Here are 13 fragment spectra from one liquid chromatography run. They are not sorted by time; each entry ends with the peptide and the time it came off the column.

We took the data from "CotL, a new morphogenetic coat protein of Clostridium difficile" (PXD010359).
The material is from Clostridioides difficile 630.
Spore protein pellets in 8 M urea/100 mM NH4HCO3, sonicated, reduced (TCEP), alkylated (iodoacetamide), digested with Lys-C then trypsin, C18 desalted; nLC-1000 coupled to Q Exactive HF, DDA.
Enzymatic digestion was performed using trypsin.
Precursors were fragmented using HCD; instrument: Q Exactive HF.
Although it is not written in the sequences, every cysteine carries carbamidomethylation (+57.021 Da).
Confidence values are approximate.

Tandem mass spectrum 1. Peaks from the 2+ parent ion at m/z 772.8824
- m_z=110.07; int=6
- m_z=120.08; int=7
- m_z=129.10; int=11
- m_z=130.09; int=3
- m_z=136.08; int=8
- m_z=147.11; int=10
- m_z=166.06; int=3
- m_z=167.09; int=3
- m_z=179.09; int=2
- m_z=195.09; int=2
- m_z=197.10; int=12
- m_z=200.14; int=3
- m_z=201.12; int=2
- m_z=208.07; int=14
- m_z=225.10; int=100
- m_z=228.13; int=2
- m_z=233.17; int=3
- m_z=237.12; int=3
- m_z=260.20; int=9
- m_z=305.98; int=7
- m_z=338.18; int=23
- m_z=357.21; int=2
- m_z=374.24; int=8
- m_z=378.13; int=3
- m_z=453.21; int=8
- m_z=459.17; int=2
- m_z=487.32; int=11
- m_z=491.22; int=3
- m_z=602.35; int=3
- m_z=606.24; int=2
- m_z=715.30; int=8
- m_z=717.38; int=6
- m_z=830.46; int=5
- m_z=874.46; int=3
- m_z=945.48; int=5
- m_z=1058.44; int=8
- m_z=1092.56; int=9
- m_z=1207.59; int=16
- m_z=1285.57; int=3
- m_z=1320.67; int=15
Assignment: SHIDFDIDDLNIK (confidence 99%)
Fragment annotation: 110.07 = immonium H | 120.08 = immonium F | 129.10 = y(1)-H2O | 130.09 = y(1)-NH3 | 147.11 = y(1) | 197.10 = a(2) | 200.14 = LN-CO internal | 225.10 = b(2) | 228.13 = LN internal | 260.20 = y(2) | 338.18 = b(3) | 357.21 = y(3)-NH3 | 374.24 = y(3) | 378.13 = DFD internal | 453.21 = b(4) | 459.17 = DIDD internal | 487.32 = y(4) | 491.22 = IDFD internal | 602.35 = y(5) | 715.30 = b(6) | 717.38 = y(6) | 830.46 = y(7) | 945.48 = y(8) | 1058.44 = b(9) | 1092.56 = y(9) | 1207.59 = y(10) | 1285.57 = b(11) | 1320.67 = y(11)
Recorded at 75.5 min

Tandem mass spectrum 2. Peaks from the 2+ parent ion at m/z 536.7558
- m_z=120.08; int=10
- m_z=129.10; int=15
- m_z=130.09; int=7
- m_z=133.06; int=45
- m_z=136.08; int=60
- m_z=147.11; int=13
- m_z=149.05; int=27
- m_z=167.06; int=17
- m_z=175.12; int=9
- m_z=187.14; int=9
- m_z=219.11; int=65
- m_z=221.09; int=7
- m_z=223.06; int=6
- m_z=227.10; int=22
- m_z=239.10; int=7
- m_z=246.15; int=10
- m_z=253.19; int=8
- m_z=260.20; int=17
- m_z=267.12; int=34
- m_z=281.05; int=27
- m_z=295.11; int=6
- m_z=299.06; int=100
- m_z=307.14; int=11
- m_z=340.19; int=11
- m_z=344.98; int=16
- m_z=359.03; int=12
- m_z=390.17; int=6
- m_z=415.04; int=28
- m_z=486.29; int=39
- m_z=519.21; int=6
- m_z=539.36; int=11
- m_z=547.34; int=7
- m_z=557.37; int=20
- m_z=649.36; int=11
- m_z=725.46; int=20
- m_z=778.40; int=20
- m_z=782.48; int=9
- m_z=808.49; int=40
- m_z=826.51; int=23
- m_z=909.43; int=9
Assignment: YMEYPEIK (confidence 99%)
Fragment annotation: 129.10 = y(1)-H2O | 130.09 = y(1)-NH3 | 136.08 = immonium Y | 147.11 = y(1) | 260.20 = y(2) | 267.12 = a(2) | 295.11 = b(2) | 340.19 = PEI internal | 390.17 = EYP internal | 486.29 = y(4) | 519.21 = EYPE internal | 649.36 = y(5) | 778.40 = y(6) | 909.43 = y(7)
Recorded at 48.2 min

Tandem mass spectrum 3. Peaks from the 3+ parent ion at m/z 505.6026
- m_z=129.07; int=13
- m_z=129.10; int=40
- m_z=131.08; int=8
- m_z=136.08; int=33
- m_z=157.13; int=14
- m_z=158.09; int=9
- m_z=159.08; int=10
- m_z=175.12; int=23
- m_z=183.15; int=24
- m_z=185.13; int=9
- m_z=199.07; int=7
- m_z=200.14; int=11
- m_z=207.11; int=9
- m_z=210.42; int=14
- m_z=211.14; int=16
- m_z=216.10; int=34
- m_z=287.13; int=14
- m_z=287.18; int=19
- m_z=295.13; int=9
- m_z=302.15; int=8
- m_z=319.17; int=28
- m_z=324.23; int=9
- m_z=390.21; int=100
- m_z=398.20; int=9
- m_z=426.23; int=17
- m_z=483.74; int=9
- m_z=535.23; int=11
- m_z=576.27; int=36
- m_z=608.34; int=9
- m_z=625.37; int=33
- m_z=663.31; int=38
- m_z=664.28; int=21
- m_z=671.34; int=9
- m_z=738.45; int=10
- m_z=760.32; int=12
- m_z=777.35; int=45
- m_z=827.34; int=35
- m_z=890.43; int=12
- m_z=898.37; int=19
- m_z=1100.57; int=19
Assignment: TNAKPIINSADAGSR (confidence 99%)
Fragment annotation: 129.07 = AG internal | 131.08 = SA-CO internal | 158.09 = y(1)-NH3 | 159.08 = SA internal | 175.12 = y(1) | 183.15 = PI-CO internal | 199.07 = b(2)-NH3 | 200.14 = AK internal | 211.14 = PI internal | 216.10 = b(2) | 287.13 = b(3) | 302.15 = y(3)-NH3 | 319.17 = y(3) | 324.23 = PII internal | 390.21 = y(4) | 398.20 = b(4)-NH3 | 576.27 = y(6) | 608.34 = b(6)-NH3 | 625.37 = b(6) | 663.31 = y(7) | 738.45 = b(7) | 760.32 = y(8)-NH3 | 777.35 = y(8) | 890.43 = y(9) | 1100.57 = y(11)
Recorded at 23.6 min

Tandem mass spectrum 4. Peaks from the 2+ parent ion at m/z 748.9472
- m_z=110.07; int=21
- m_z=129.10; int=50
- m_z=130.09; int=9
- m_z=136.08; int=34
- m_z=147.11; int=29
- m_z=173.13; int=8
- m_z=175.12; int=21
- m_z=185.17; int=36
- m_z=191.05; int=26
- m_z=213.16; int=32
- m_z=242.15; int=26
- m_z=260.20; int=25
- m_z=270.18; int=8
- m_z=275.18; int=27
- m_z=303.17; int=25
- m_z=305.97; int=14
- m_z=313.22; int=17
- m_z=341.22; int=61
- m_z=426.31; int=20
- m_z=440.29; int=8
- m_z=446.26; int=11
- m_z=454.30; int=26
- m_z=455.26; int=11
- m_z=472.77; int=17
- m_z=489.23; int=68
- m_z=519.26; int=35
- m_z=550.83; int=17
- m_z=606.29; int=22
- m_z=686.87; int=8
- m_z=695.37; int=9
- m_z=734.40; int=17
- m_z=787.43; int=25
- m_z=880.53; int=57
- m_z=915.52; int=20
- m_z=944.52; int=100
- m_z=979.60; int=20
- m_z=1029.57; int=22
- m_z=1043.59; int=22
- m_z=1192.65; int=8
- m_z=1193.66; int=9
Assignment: VLAGIVPLKSPGM[+15.9949]AK (confidence 98%)
Fragment annotation: 129.10 = y(1)-H2O | 130.09 = y(1)-NH3 | 147.11 = y(1) | 185.17 = a(2) | 213.16 = b(2) | 242.15 = LAG internal | 270.18 = GIV internal | 313.22 = a(4) | 341.22 = b(4) | 426.31 = a(5) | 454.30 = b(5) | 455.26 = y(5)-CH4SO | 472.77 = y(9) 2+ | 519.26 = y(5) | 606.29 = y(6) | 880.53 = y(9)-CH4SO | 944.52 = y(9) | 979.60 = y(10)-CH4SO | 1043.59 = y(10)
Recorded at 58.2 min

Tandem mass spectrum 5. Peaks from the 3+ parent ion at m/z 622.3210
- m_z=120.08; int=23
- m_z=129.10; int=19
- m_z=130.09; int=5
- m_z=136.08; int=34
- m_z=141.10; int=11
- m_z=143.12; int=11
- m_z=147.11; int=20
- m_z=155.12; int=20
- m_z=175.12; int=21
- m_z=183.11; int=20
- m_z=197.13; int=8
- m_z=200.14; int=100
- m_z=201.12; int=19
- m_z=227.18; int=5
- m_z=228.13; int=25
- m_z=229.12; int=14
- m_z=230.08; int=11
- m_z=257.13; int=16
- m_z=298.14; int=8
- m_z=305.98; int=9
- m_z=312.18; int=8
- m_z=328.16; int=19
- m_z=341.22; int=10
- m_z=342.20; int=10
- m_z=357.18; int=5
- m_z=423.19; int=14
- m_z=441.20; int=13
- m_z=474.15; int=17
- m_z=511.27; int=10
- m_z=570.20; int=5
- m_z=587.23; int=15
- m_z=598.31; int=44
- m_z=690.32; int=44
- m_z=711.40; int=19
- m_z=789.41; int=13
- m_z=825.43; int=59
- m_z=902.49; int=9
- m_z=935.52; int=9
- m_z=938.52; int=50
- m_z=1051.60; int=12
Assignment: NLLDDNEIINISQAHR (confidence 99%)
Fragment annotation: 175.12 = y(1) | 183.11 = IS-H2O internal | 200.14 = a(2) | 201.12 = IS internal | 227.18 = LL internal | 228.13 = b(2) | 229.12 = LD internal | 230.08 = DN internal | 312.18 = y(2) | 341.22 = b(3) | 342.20 = LLD internal | 357.18 = NEI internal | 474.15 = DDNE internal | 511.27 = y(4) | 598.31 = y(5) | 711.40 = y(6) | 825.43 = y(7) | 938.52 = y(8) | 1051.60 = y(9)
Recorded at 72.2 min

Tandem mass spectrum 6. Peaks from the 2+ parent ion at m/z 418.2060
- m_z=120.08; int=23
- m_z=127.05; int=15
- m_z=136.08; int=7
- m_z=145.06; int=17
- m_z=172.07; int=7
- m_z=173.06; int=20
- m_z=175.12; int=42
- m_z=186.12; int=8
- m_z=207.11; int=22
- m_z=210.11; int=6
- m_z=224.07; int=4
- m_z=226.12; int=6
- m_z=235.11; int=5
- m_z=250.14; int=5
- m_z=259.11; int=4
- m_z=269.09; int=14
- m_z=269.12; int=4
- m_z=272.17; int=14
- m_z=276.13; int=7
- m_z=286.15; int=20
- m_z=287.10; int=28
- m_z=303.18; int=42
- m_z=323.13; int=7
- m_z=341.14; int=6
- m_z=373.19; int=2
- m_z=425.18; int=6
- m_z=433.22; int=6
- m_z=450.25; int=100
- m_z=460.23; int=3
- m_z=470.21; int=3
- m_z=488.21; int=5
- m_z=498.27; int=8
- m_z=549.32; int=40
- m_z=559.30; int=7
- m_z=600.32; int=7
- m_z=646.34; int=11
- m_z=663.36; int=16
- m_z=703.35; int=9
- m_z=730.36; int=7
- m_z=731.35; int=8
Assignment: DGNVFQR (confidence 99%)
Fragment annotation: 120.08 = immonium F | 145.06 = a(2) | 172.07 = GN internal | 173.06 = b(2) | 175.12 = y(1) | 259.11 = a(3) | 269.09 = b(3)-H2O | 276.13 = FQ internal | 286.15 = y(2)-NH3 | 287.10 = b(3) | 303.18 = y(2) | 433.22 = y(3)-NH3 | 450.25 = y(3) | 549.32 = y(4) | 663.36 = y(5) | 703.35 = y(6)-NH3
Recorded at 26.5 min

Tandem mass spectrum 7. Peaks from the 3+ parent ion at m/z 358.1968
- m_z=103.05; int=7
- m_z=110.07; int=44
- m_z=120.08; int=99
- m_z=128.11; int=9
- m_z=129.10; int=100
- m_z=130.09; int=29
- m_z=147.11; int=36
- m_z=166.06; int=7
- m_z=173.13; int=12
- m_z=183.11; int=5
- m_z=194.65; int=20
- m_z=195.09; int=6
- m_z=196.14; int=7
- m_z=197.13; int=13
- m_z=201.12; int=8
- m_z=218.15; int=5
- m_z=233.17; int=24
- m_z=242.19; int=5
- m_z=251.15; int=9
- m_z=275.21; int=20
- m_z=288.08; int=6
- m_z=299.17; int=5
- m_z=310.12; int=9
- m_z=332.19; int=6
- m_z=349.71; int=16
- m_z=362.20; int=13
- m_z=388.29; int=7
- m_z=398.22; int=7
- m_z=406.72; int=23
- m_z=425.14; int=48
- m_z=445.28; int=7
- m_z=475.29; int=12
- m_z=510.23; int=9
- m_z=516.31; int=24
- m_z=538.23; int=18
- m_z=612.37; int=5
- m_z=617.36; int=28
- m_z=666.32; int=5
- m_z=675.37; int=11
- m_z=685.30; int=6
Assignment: FIHGDDIKK (confidence 99%)
Fragment annotation: 110.07 = immonium H | 120.08 = immonium F | 129.10 = y(1)-H2O | 130.09 = y(1)-NH3 | 147.11 = y(1) | 194.65 = y(3) 2+ | 195.09 = HG internal | 233.17 = a(2) | 242.19 = IK internal | 251.15 = IH internal | 275.21 = y(2) | 288.08 = GDD internal | 310.12 = HGD internal | 388.29 = y(3) | 398.22 = b(3) | 406.72 = y(7) 2+ | 425.14 = HGDD internal | 675.37 = y(6) | 685.30 = b(6)
Recorded at 18.4 min

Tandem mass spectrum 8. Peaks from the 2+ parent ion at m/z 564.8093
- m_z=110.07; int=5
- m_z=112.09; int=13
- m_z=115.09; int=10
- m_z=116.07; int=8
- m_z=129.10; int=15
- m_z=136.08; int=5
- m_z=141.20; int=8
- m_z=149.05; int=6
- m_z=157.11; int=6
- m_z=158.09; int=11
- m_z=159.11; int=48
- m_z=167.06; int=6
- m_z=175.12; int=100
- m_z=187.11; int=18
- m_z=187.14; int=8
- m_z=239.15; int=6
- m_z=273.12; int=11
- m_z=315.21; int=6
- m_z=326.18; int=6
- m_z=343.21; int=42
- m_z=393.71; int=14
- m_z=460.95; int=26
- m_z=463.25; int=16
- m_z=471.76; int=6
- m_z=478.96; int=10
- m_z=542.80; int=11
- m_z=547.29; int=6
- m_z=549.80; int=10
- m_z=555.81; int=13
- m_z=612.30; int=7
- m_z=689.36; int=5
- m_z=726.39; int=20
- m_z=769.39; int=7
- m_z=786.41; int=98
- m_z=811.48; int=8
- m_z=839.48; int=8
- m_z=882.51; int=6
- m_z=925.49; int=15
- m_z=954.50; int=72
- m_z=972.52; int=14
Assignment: SVRPGTQIDR (confidence 99%)
Fragment annotation: 112.09 = immonium R-NH3 | 157.11 = y(1)-H2O | 158.09 = y(1)-NH3 | 159.11 = a(2) | 175.12 = y(1) | 187.11 = b(2) | 273.12 = y(2)-NH3 | 315.21 = a(3) | 326.18 = b(3)-NH3 | 343.21 = b(3) | 393.71 = y(7) 2+ | 463.25 = y(8)-NH3 2+ | 471.76 = y(8) 2+ | 555.81 = parent-H2O 2+ | 612.30 = PGTQID internal | 689.36 = y(6) | 726.39 = b(7) | 769.39 = y(7)-NH3 | 786.41 = y(7) | 811.48 = a(8) | 839.48 = b(8) | 925.49 = y(8)-NH3 | 954.50 = b(9)
Recorded at 18.0 min

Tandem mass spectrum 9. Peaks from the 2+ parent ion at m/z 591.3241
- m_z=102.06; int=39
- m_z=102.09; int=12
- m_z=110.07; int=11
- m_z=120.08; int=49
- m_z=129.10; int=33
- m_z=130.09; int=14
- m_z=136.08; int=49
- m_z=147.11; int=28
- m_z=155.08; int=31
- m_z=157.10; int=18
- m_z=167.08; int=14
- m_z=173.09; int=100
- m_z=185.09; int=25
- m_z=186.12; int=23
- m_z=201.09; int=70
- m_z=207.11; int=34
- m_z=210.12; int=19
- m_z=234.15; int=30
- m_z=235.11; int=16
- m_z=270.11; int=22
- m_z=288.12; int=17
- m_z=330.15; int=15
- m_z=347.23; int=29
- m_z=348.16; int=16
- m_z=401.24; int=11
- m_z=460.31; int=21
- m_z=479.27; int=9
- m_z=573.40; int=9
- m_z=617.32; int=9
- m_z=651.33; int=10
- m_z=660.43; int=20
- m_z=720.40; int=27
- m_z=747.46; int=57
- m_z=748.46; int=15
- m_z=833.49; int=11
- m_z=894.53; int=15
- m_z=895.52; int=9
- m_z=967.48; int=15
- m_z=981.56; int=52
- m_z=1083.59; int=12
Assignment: AESFSSILLSK (confidence 99%)
Fragment annotation: 102.06 = immonium E | 120.08 = immonium F | 129.10 = y(1)-H2O | 130.09 = y(1)-NH3 | 147.11 = y(1) | 173.09 = a(2) | 201.09 = b(2) | 207.11 = SF-CO internal | 234.15 = y(2) | 235.11 = SF internal | 270.11 = b(3)-H2O | 288.12 = b(3) | 347.23 = y(3) | 401.24 = SSIL internal | 460.31 = y(4) | 573.40 = y(5) | 660.43 = y(6) | 747.46 = y(7) | 894.53 = y(8) | 981.56 = y(9)
Recorded at 71.2 min

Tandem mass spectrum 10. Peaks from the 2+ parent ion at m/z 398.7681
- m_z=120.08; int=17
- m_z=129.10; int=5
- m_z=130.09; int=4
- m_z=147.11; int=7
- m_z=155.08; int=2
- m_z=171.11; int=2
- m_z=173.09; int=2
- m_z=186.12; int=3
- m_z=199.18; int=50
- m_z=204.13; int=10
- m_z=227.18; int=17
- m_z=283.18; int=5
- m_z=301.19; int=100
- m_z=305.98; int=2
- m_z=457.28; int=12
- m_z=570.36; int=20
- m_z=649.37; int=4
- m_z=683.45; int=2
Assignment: LLIGVPGK (confidence 99%)
Fragment annotation: 129.10 = y(1)-H2O | 130.09 = y(1)-NH3 | 147.11 = y(1) | 155.08 = PG internal | 171.11 = IG internal | 186.12 = y(2)-H2O | 199.18 = a(2) | 204.13 = y(2) | 227.18 = b(2) | 283.18 = y(3)-H2O | 301.19 = y(3) | 457.28 = y(5) | 570.36 = y(6) | 683.45 = y(7)
Recorded at 56.6 min

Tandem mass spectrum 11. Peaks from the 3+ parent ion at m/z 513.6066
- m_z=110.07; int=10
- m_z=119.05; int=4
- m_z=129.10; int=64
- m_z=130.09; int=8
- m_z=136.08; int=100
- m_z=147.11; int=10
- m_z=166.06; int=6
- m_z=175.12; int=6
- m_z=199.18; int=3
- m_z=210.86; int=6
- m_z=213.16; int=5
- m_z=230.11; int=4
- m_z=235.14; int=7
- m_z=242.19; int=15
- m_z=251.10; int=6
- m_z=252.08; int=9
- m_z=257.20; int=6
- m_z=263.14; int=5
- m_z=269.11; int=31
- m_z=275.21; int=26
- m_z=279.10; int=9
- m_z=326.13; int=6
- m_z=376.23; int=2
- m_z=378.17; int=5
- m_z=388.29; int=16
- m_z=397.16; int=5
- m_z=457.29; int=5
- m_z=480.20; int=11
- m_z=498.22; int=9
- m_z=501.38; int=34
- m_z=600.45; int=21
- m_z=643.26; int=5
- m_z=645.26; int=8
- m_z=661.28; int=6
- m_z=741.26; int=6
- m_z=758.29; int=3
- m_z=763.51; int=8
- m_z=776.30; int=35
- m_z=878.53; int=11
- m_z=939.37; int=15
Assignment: MHGATYDYVLLKK (confidence 99%)
Fragment annotation: 110.07 = immonium H | 129.10 = y(1)-H2O | 130.09 = y(1)-NH3 | 136.08 = immonium Y | 147.11 = y(1) | 213.16 = VL internal | 230.11 = GAT internal | 235.14 = YV-CO internal | 242.19 = LK internal | 251.10 = YD-CO internal | 257.20 = y(2)-H2O | 263.14 = YV internal | 269.11 = b(2) | 275.21 = y(2) | 279.10 = YD internal | 326.13 = b(3) | 376.23 = YVL internal | 378.17 = DYV internal | 388.29 = y(3) | 397.16 = b(4) | 480.20 = b(5)-H2O | 498.22 = b(5) | 501.38 = y(4) | 600.45 = y(5) | 643.26 = b(6)-H2O | 661.28 = b(6) | 758.29 = b(7)-H2O | 763.51 = y(6) | 776.30 = b(7) | 878.53 = y(7) | 939.37 = b(8)
Recorded at 43.1 min

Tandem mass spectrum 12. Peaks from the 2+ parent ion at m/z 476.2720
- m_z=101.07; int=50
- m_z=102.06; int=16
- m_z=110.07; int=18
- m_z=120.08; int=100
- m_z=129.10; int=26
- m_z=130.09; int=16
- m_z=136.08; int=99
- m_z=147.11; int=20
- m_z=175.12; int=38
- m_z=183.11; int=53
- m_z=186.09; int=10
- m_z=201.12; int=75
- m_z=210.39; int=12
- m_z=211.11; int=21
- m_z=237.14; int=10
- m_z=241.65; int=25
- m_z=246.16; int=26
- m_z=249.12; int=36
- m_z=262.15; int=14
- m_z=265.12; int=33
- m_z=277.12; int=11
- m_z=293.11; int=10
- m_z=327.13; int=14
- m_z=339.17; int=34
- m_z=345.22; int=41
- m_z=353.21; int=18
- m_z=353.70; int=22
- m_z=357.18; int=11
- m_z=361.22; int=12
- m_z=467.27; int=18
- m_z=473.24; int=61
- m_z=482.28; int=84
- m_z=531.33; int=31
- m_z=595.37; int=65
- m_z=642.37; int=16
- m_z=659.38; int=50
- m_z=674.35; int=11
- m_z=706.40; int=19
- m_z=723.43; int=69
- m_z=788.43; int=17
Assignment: EVQLHVAR (confidence 99%)
Fragment annotation: 101.07 = immonium Q | 102.06 = a(1) | 110.07 = immonium H | 175.12 = y(1) | 201.12 = a(2) | 211.11 = b(2)-H2O | 237.14 = HV internal | 241.65 = y(4) 2+ | 246.16 = y(2) | 339.17 = b(3)-H2O | 345.22 = y(3) | 357.18 = b(3) | 467.27 = parent-H2O 2+ | 482.28 = y(4) | 595.37 = y(5) | 706.40 = y(6)-NH3 | 723.43 = y(6)
Recorded at 25.5 min

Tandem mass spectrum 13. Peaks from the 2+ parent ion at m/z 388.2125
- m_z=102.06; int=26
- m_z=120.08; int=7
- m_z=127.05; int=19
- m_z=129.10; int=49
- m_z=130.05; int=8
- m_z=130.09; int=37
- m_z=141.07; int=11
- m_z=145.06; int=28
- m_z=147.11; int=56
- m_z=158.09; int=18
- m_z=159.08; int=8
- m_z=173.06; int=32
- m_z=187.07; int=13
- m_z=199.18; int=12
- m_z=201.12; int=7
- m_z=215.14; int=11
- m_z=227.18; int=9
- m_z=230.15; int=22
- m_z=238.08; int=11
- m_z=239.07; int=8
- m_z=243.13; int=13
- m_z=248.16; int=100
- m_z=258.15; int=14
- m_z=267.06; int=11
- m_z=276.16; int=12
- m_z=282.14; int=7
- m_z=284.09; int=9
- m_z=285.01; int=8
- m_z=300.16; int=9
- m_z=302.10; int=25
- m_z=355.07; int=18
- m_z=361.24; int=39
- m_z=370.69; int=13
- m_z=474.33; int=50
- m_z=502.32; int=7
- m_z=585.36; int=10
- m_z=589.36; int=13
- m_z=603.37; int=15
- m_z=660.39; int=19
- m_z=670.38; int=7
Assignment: DGELITK (confidence 99%)
Fragment annotation: 102.06 = immonium E | 129.10 = y(1)-H2O | 130.09 = y(1)-NH3 | 145.06 = a(2) | 147.11 = y(1) | 159.08 = GE-CO internal | 173.06 = b(2) | 187.07 = GE internal | 199.18 = LI-CO internal | 215.14 = IT internal | 227.18 = LI internal | 230.15 = y(2)-H2O | 243.13 = EL internal | 248.16 = y(2) | 282.14 = GEL-H2O internal | 284.09 = b(3)-H2O | 300.16 = GEL internal | 302.10 = b(3) | 361.24 = y(3) | 474.33 = y(4) | 585.36 = y(5)-H2O | 603.37 = y(5) | 660.39 = y(6)
Recorded at 25.8 min